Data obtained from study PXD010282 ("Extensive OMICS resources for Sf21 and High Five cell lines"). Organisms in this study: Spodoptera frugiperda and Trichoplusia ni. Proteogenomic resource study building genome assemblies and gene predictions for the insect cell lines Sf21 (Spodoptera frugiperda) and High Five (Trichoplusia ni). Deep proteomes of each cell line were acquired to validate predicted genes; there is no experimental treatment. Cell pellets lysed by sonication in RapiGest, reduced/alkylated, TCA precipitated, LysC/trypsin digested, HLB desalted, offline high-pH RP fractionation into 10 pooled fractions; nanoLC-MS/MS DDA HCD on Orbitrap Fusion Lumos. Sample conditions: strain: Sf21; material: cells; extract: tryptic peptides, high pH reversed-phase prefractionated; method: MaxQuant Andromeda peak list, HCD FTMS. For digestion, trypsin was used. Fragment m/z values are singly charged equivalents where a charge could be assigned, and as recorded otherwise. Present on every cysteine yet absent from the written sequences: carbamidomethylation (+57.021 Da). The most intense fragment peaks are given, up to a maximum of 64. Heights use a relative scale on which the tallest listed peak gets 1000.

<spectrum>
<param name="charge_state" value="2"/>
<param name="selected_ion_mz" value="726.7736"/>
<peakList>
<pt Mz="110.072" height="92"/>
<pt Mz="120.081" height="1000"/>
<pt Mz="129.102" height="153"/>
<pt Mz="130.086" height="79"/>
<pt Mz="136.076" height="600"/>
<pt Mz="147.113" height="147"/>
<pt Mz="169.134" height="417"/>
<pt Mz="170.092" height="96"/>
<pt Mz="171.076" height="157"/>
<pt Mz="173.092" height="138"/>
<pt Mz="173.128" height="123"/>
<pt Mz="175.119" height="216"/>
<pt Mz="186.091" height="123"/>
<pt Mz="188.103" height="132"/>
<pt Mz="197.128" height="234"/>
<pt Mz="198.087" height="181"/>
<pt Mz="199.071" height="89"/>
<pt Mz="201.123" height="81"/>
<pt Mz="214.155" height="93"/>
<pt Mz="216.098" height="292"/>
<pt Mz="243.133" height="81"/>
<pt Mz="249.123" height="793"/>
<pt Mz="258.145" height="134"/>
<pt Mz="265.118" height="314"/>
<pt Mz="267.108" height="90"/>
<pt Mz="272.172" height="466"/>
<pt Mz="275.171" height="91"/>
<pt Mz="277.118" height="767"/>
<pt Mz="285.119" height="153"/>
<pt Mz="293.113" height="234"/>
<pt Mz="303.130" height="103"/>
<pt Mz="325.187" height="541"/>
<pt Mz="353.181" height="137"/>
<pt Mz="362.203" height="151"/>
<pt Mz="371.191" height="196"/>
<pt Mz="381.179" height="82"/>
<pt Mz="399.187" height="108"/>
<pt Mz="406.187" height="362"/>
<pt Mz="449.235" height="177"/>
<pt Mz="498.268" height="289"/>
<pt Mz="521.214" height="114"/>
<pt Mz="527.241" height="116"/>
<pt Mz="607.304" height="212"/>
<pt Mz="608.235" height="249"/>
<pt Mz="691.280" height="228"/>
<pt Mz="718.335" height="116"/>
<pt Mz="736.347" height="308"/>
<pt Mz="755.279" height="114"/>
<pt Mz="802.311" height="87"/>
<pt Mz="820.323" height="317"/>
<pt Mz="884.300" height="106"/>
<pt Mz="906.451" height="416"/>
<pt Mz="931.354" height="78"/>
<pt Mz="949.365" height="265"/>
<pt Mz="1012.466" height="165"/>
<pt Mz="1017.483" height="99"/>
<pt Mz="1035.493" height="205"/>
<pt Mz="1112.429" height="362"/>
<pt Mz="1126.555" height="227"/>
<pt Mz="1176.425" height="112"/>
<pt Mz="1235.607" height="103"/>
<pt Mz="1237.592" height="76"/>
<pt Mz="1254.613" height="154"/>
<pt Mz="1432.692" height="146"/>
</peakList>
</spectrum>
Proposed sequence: FEYEEM[Oxidation]SDACR
Confidence: 99%
Alternative assignments: none
PTMs: oxidation on M6
Monoisotopic mass: 1451.5333 Da
Bond coverage: 5 of 10
Protein match: Telomere length regulation protein TEL2 homolog (LOC118270237, A0A9R0EL76)
Location: 968-978
Taxon: Spodoptera frugiperda
Measured neutral mass: 1451.533 Da
Explained peaks: 175.119 [y1]; 406.187 [y3]; 521.214 [y4]; 755.279 [y6]; 1176.425 [y9]; 277.118 [b2]; 691.280 [y6-64]; 820.323 [y7-64]; 949.365 [y8-64]; 1112.429 [y9-64]; 249.123 [a2]; 120.081 [imm F]; 136.076 [imm Y]